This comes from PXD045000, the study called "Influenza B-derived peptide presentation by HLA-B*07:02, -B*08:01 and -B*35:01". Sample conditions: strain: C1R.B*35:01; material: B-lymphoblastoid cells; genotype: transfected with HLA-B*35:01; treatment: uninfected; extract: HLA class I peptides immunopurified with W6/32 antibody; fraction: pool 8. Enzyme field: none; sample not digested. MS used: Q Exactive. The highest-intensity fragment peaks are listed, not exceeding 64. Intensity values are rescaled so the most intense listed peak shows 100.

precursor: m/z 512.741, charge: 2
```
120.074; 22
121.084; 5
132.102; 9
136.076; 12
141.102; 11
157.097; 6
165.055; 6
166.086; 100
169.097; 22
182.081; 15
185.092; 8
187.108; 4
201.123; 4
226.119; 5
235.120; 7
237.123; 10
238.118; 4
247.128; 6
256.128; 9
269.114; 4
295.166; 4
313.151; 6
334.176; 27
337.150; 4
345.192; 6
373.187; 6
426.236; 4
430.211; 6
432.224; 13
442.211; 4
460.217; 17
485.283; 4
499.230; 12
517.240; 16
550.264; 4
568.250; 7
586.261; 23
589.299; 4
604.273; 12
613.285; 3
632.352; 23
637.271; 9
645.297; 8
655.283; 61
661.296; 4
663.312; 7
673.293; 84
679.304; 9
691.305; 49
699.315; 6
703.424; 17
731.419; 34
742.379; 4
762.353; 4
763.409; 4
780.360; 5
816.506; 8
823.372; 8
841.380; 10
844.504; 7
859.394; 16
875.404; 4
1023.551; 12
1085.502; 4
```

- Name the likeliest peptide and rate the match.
  SPAGFGSSPAF (confidence 99%)

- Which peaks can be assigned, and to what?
  m/z 166.086: y1+
m/z 237.123: y2+
m/z 334.176: y3+
m/z 185.092: b2+
m/z 256.128: b3+
m/z 313.151: b4+
m/z 460.217: b5+
m/z 517.240: b6+
m/z 604.273: b7+
m/z 691.305: b8+
m/z 859.394: b10+
m/z 238.118: b3-H2O+
m/z 442.211: b5-H2O+
m/z 499.230: b6-H2O+
m/z 586.261: b7-H2O+
m/z 673.293: b8-H2O+
m/z 841.380: b10-H2O+
m/z 157.097: a2+
m/z 432.224: a5+
m/z 663.312: a8+
m/z 141.102: int PA-CO
m/z 169.097: int PA
m/z 226.119: int PAG
m/z 373.187: int PAGF
m/z 430.211: int PAGFG

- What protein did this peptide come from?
  Nucleoporin NUP42 (NUP42, O15504), residues 261 to 271.

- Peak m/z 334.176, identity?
  For m/z 334.176, the assignment is y3+: the last 3 residues (PAF), charge 1+.